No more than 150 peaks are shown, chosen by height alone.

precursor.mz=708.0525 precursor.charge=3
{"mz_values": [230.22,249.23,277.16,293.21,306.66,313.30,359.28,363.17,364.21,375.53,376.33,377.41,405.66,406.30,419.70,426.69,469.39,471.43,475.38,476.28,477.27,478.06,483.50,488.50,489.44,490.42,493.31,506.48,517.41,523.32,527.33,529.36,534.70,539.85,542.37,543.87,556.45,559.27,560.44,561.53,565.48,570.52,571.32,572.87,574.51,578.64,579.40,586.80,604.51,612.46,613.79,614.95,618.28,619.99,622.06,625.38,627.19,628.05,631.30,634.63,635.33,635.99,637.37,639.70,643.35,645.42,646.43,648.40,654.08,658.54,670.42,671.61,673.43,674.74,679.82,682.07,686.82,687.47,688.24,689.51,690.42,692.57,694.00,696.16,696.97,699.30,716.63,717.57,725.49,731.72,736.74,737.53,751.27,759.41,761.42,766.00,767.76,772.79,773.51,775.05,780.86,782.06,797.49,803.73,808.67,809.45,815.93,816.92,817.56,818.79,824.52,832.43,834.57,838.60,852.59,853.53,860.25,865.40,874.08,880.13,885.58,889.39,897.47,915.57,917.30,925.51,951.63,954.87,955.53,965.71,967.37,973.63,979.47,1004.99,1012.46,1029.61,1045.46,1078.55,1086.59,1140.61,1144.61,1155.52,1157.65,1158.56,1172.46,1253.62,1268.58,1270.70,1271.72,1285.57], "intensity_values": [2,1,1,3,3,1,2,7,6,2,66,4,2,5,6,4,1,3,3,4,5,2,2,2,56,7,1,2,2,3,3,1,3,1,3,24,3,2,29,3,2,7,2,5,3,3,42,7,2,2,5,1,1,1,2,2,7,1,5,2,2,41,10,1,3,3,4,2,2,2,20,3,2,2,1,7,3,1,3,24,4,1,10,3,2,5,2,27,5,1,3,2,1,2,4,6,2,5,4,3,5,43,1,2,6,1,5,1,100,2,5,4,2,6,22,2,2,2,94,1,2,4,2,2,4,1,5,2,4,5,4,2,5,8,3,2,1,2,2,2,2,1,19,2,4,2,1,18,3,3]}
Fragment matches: 817.56: b13²⁺; 874.08: b14²⁺; 376.33: y1; 489.44: y2; 782.06: b12²⁺; 579.40: b9²⁺; 635.99: b10²⁺; 560.44: y3; 717.57: b11²⁺; 689.51: y4; 543.87: b8²⁺; 852.59: y5; 1157.65: b9; 1270.70: b10; 490.42: y2+i; 965.71: y6; 377.41: y1+i; 690.42: y4+i; 561.53: y3+i; 1271.72: b10+i; 471.43: y2-H2O; 853.53: y5+i; 915.57: b6; 897.47: b6-H2O; 1029.61: b7; 1158.56: b9+i
Best match: [+229.1629]-AVEEEQNGALYEAIK[+229.1629], probability 99%
Mods: a TMT 6/10/11-plex tag on the N-terminus and a TMT 6/10/11-plex tag on K15; Error: -0.1 ppm; Explained intensity: 62%; Bond coverage: 9 of 14; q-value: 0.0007; Source protein: F-box only protein 9 (FBXO9, Q9UK97); Protein positions: 101-115; Protein's organism: Homo sapiens

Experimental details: The biological source of the sample is Homo sapiens. Recorded for this sample: run type: fraction series; strain: Jurkat; material: cells; health: T-cell acute lymphoblastic leukemia cell line; time: 4 hours; tmt channels: vehicle (DMSO) x3, ALV1 1 µM, ALV2 1 µM; fraction: 22. For digestion, trypsin was used. Run on Orbitrap Fusion Lumos, fragmented with CID. MS2 resolution: low (0.5 m/z tolerance).